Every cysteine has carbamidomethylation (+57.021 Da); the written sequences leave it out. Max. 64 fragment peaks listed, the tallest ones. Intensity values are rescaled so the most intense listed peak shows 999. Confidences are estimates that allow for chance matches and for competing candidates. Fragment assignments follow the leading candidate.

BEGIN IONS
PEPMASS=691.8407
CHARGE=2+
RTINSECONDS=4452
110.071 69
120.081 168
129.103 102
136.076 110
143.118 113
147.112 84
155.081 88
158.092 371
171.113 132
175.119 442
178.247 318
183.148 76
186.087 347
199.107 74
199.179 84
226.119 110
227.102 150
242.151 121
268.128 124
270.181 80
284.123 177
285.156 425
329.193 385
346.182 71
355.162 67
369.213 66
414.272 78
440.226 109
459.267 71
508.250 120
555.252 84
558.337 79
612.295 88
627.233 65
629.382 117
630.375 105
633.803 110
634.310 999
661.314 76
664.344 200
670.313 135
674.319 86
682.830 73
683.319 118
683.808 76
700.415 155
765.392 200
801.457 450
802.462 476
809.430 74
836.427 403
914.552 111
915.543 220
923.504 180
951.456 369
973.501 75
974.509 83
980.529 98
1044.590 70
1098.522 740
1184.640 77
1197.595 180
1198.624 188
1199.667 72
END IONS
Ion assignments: imm(F) (120.081), a(2) (158.092), y(1) (175.119), b(2) (186.087), b(3)-NH3 (268.128), b(3) (285.156), y(4) (508.250), y(6) (664.344), precursor-H2O++ (682.830), precursor-NH3++ (683.319), y(7) (765.392), y(8) (836.427), y(9) (951.456), y(10) (1098.522), y(11) (1197.595)
Possible sequences:
  NAVFDATGVAFDR [confident, 99%]
Mods: none | Elemental formula: C61H91N17O20 | Monoisotopic mass: 1381.6626 Da | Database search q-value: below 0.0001 | Species: Moorella thermoacetica

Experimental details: Taxon: Moorella thermoacetica ATCC 39073. The proteins were cleaved with trypsin. Measured on Orbitrap Fusion Lumos (HCD).